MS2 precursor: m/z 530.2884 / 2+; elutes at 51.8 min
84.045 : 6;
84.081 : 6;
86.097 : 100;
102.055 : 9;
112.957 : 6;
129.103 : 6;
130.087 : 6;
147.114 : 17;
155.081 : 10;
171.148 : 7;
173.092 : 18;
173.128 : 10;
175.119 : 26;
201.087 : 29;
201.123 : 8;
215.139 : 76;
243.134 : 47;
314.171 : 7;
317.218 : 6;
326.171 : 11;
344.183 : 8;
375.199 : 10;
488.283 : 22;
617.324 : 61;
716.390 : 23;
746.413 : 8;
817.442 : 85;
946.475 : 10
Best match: LETVEIAER
Match probability: 99%
Molecular formula: C45H78N12O17
Error: +1.4 ppm
Matched intensity: 87%
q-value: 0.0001
Peak annotations:
m/z 84.045: immonium E-H2O
m/z 86.097: immonium L/I
m/z 102.055: immonium E
m/z 173.092: internal AE-CO
m/z 173.128: internal TV-CO
m/z 175.119: y1
m/z 201.087: internal AE
m/z 201.123: internal TV
m/z 215.139: a2
m/z 243.134: b2
m/z 314.171: internal EIA
m/z 326.171: b3-H2O
m/z 344.183: b3
m/z 375.199: y3
m/z 488.283: y4
m/z 617.324: y5
m/z 716.390: y6
m/z 817.442: y7

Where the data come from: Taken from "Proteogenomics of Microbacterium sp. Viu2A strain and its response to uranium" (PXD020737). The sample is from Microbacterium sp. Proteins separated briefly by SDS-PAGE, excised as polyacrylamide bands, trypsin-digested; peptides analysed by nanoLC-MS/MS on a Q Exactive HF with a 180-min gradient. Peptides were produced with trypsin as the protease. Acquisition was done on Q Exactive HF.